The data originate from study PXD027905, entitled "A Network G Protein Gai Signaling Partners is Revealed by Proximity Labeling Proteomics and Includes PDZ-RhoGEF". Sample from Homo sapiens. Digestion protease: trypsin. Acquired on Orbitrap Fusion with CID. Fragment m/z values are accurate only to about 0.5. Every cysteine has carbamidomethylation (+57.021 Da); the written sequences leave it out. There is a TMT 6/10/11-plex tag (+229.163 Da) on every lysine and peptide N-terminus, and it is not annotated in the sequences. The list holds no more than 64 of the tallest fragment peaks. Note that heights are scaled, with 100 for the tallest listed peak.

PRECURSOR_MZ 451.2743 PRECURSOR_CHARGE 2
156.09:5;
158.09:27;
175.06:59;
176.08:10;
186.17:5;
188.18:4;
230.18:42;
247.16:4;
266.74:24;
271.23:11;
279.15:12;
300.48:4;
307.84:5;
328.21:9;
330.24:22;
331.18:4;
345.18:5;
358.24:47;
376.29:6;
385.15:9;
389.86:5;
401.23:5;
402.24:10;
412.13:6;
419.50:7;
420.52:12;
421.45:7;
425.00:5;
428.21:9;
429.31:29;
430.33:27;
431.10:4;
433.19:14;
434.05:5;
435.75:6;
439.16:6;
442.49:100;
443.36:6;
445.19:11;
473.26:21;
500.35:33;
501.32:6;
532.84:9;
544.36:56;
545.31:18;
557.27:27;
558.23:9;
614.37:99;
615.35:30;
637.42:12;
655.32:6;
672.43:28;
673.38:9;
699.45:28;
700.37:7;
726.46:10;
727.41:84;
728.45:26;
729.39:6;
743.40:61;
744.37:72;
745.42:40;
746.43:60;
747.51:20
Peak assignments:
* 175.06 = y1
* 345.18 = y3
* 402.24 = y4
* 473.26 = y5
* 544.36 = y6
* 358.24 = b1
* 429.31 = b2
* 500.35 = b3
* 557.27 = b4
* 614.37 = b5
* 727.41 = b6
* 158.09 = y1-NH3
* 271.23 = y2-NH3
* 328.21 = y3-NH3
* 330.24 = a1
* 401.23 = a2
* 699.45 = a6
* 442.49 = precursor-H2O++
* 501.32 = b3 iso1
* 545.31 = y6 iso1
* 558.23 = b4 iso1
* 615.35 = b5 iso1
* 728.45 = b6 iso1
Sequence: QAAGGLR (0.99)
Molecular formula: C35[13C]4H69N12[15N]O11
Intensity explained: 56%
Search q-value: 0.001
Observed mass: 900.534 Da
Residues whose order the peaks leave open: none